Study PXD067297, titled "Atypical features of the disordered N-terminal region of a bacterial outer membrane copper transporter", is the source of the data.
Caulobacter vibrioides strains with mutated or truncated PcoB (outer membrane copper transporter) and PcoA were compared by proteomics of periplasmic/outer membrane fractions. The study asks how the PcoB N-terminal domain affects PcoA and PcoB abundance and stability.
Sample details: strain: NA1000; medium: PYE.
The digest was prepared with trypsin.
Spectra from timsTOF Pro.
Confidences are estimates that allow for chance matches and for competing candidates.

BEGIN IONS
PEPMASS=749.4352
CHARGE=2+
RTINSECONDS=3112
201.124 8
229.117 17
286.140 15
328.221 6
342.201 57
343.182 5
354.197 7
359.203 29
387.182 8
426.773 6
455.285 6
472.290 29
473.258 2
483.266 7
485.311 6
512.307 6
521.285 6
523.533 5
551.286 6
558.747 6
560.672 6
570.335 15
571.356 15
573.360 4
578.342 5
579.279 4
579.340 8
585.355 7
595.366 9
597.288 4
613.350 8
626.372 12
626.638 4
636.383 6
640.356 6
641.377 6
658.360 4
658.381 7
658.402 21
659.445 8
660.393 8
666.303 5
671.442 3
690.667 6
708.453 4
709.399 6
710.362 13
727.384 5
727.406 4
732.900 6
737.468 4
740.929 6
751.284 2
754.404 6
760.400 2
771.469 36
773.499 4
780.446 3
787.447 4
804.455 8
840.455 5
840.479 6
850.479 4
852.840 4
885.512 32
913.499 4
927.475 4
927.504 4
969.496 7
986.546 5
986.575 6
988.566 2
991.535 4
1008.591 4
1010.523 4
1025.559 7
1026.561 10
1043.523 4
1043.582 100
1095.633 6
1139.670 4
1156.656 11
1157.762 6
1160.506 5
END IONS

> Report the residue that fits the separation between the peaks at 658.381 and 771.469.
The residue matching the gap of 113.088 is leucine or isoleucine (L/I), residue mass 113.084.

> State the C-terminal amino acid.
Arginine (R).

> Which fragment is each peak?
359.203 y3 +SPR, 472.290 y4 +I, 571.356 y5 +V, 658.381 y6 +S, 771.469 y7 +L, 885.512 y8 +N, 986.575 y9 +T, 1043.582 y10 +G, 1156.656 y11 +L, 229.117 b2 +DL, 342.201 b3 +L, 455.285 b4 +L, 512.307 b5 +G, 613.350 b6 +T, 727.406 b7 +N, 840.479 b8 +L, 927.504 b9 +S, 1139.670 b11 +VI, 1025.559 y10-18, 1026.561 y10-17, 626.372 y12-18^2+, 709.399 b7-18, 710.362 b7-17, 201.124 a2, 585.355 a6, 740.929 p-17^2+

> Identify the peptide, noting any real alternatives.
DLLLGTNLSVISPR - 99%

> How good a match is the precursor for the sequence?
Since the calculated m/z is 749.4354, the error works out to -0.3 ppm.

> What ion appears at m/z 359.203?
The peak at m/z 359.203 is assigned to y3, which represents the last 3 residues (SPR), charge 1+.

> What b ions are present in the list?
b2, b3, b4, b5, b6, b7, b8, b9 and b11.

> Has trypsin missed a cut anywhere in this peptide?
The peptide contains none.